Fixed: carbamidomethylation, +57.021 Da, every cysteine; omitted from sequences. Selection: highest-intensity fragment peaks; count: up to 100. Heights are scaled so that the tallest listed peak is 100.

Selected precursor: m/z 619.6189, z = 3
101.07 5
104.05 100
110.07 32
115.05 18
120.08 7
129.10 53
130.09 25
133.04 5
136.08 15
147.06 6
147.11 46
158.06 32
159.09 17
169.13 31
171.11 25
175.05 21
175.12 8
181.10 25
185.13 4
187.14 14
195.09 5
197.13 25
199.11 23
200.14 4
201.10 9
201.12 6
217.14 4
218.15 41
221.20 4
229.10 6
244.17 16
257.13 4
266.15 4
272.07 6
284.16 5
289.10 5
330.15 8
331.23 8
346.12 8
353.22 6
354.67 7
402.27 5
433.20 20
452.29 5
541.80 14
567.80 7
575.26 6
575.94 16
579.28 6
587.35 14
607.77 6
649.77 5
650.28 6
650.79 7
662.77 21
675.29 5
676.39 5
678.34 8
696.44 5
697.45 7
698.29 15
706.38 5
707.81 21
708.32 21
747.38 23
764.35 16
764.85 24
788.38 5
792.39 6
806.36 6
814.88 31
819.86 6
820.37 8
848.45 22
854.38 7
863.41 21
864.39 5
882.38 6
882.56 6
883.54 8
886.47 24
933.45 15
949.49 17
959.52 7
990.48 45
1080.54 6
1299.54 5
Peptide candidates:
- MPTLDDGHGWCGQALAK (99%)
Mods: only the fixed ones
Chemical formula: C79H121N23O25S2
Matched intensity: 58%
Observed mass: 1855.835 Da
Fragment matches:
  101.07 Q immonium
  104.05 M immonium
  110.07 H immonium
  129.10 y1-18
  130.09 y1-17
  133.04 C(cam) immonium
  147.11 y1
  159.09 W immonium
  171.11 int(PT-28)
  181.10 int(PT-18)
  185.13 int(AL)
  199.11 int(PT)
  200.14 y2-18
  201.10 a2
  201.12 y2-17
  218.15 y2
  229.10 b2
  257.13 int(GQA)
  330.15 b3
  331.23 y3
  346.12 int(CGQ)
  402.27 y4
  575.94 y16^3
  587.35 y6
  707.81 y13^2
  708.32 y13^2 isotope
  747.38 y7
  764.35 y14^2
  764.85 y14^2 isotope
  806.36 y15-17^2
  814.88 y15^2
  820.37 b15^2
  854.38 y16-18^2
  863.41 y16^2
  933.45 y8
  990.48 y9

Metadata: The enzyme used for digestion was trypsin. Mass spectrometer used: Q Exactive.